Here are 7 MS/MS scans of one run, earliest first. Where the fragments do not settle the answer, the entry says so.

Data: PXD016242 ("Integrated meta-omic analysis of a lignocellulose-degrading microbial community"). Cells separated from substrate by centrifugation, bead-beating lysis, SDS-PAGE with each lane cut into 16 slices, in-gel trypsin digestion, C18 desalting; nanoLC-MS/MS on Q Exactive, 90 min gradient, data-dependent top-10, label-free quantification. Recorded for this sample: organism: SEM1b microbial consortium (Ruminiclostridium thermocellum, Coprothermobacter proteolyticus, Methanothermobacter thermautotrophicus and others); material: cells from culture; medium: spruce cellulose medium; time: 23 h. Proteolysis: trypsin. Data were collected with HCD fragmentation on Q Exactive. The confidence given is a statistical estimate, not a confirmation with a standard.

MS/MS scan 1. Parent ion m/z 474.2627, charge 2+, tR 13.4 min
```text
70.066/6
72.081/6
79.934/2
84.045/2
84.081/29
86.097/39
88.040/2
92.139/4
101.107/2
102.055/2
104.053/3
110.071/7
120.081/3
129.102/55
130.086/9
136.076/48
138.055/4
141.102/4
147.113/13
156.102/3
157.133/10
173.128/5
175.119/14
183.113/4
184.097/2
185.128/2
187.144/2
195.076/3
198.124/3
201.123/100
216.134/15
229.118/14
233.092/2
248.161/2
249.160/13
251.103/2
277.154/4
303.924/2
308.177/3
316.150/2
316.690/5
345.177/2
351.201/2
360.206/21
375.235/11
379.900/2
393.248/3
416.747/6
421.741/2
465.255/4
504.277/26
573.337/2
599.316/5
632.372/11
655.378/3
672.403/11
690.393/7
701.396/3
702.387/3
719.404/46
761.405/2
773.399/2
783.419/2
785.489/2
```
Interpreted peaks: [(84.045, "Imm-E-H2O"), (84.081, "Imm-K-NH3"), (86.097, "Imm-L/I"), (88.040, "a1+"), (101.107, "Imm-K"), (102.055, "Imm-E"), (175.119, "y1+"), (198.124, "int(SK-H2O)"), (201.123, "a2+"), (216.134, "int(SK)"), (229.118, "b2+"), (308.177, "y5-NH3++"), (316.150, "b3+"), (316.690, "y5++"), (345.177, "int(SKE)"), (351.201, "y6-H2O++"), (360.206, "y6++"), (375.235, "y3+"), (416.747, "y7++"), (465.255, "parent-H2O++"), (504.277, "y4+"), (632.372, "y5+"), (701.396, "y6-H2O+"), (719.404, "y6+"), (773.399, "b7+")]
Possible peptides:
1) DISKESIR (highly likely)
Elemental formula: C39H70N12O15
Monoisotopic mass: 946.5084 Da
Precursor mass error: +2.6 ppm
Matched intensity: 58%
From protein: Pyruvate flavodoxin/ferredoxin oxidoreductase domain protein (Cthe_2796, A3DJ66)
Protein positions: 359-366
Taxon: Acetivibrio thermocellus
Observed mass: 946.511 Da

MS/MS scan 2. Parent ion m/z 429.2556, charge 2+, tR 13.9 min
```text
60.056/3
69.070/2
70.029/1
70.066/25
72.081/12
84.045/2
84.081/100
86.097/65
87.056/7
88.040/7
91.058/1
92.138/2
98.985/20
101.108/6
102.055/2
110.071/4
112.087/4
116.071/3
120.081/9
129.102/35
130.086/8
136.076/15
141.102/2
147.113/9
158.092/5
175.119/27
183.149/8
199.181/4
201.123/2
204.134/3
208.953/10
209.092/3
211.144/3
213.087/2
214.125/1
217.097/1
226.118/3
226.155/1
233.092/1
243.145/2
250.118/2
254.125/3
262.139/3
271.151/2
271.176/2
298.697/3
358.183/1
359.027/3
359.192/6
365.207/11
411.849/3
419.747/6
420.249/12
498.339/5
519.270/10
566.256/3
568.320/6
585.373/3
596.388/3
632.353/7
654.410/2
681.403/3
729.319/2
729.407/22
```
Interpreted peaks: [(70.066, "Imm-P"), (84.081, "Imm-K-NH3"), (86.097, "Imm-L/I"), (101.108, "a1+"), (112.087, "Imm-R-NH3"), (158.092, "y1-NH3+"), (175.119, "y1+"), (226.155, "b2+"), (365.207, "y6++"), (420.249, "parent-H2O++"), (519.270, "y4+"), (632.353, "y5+"), (729.407, "y6+")]
Possible peptides:
1) KPIC[+57.0215]IAR (about even)
Observed mass: 856.497 Da

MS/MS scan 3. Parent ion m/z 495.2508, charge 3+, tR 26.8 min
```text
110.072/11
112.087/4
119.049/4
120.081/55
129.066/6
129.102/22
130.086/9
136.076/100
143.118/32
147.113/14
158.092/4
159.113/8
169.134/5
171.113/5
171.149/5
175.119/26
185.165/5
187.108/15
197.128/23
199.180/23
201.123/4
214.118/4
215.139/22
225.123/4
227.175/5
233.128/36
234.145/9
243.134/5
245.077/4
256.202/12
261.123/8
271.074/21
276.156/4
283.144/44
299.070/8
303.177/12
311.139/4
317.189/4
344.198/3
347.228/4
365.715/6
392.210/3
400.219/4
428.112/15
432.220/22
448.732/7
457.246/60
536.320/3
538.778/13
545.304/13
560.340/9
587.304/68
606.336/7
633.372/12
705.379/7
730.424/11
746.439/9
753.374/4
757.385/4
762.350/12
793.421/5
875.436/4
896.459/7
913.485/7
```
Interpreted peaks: [(112.087, "Imm-R-NH3"), (120.081, "Imm-F"), (136.076, "Imm-Y"), (158.092, "y1-NH3+"), (175.119, "y1+"), (215.139, "int(EI-CO)"), (225.123, "int(EI-H2O)"), (233.128, "int(PY-CO)"), (243.134, "int(EI)"), (261.123, "int(PY)"), (283.144, "a2+"), (311.139, "b2+"), (344.198, "y5++"), (448.732, "y7-NH3++"), (457.246, "y7++"), (538.778, "y8++"), (587.304, "y9++"), (896.459, "y7-NH3+"), (913.485, "y7+")]
Possible peptides:
1) YFPYPEEINRR (highly likely)
Elemental formula: C69H98N18O19
Monoisotopic mass: 1482.7256 Da
Precursor mass error: +3.4 ppm
Matched intensity: 53%
From protein: UDP-N-acetylglucosamine 2-epimerase (non-hydrolyzing) (Cthe_2601, A3DIM2)
Protein positions: 129-139
Taxon: Acetivibrio thermocellus
Observed mass: 1482.731 Da

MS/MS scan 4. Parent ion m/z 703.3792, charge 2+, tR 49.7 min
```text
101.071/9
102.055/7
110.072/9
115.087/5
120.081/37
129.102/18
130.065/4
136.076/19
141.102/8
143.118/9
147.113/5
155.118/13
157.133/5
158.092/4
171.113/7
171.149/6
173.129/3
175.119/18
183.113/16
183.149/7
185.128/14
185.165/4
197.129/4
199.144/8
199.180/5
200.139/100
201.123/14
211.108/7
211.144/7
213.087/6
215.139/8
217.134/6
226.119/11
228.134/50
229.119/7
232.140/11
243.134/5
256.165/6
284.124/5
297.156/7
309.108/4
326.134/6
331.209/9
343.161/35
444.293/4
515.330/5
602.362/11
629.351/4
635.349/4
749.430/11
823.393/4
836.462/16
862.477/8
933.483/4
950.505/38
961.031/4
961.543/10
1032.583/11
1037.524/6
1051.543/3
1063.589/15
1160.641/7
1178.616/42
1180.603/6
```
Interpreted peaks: no ion series assigned
Possible peptides: unassigned
Observed mass: 1404.744 Da

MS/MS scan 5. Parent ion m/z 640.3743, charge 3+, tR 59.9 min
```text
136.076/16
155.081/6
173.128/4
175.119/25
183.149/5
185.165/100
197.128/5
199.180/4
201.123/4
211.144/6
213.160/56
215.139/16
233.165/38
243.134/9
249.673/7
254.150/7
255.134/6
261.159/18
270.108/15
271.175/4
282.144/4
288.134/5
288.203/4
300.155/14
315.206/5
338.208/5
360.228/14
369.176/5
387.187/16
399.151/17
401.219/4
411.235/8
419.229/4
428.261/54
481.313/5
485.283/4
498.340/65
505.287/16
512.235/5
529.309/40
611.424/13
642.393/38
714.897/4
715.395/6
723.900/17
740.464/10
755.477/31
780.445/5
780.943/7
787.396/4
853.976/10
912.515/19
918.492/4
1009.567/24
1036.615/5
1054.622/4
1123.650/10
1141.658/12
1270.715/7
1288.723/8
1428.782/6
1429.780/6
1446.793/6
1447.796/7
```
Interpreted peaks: no ion series assigned
Possible peptides: unknown
Observed mass: 1918.101 Da

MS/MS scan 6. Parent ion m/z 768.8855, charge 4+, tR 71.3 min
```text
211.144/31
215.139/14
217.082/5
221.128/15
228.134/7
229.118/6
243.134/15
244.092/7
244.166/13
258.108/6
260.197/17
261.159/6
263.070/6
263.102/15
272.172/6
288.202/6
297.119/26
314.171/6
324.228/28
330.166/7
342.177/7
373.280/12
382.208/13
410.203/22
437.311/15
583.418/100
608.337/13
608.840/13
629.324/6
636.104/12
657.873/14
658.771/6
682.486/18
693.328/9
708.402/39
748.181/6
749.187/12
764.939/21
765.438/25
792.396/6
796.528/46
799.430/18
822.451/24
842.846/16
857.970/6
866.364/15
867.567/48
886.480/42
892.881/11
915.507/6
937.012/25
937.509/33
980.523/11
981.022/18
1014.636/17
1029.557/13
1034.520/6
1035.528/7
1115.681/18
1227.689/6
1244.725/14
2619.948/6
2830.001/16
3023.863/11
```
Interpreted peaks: no ion series assigned
Possible peptides: unassigned
Observed mass: 3071.513 Da

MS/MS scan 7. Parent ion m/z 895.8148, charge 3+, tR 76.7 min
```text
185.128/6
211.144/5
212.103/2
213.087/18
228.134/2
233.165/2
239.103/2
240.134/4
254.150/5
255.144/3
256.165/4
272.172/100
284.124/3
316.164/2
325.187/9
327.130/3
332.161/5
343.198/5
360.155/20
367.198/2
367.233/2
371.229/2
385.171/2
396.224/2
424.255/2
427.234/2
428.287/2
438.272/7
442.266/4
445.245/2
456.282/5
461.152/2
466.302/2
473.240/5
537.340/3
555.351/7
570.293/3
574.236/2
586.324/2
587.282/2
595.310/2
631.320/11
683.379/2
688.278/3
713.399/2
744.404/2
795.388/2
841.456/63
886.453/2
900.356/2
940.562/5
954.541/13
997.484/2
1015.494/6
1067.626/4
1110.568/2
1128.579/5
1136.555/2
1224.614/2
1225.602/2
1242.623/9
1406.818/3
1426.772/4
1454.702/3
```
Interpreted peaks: no ion series assigned
Possible peptides: unassigned
Observed mass: 2684.423 Da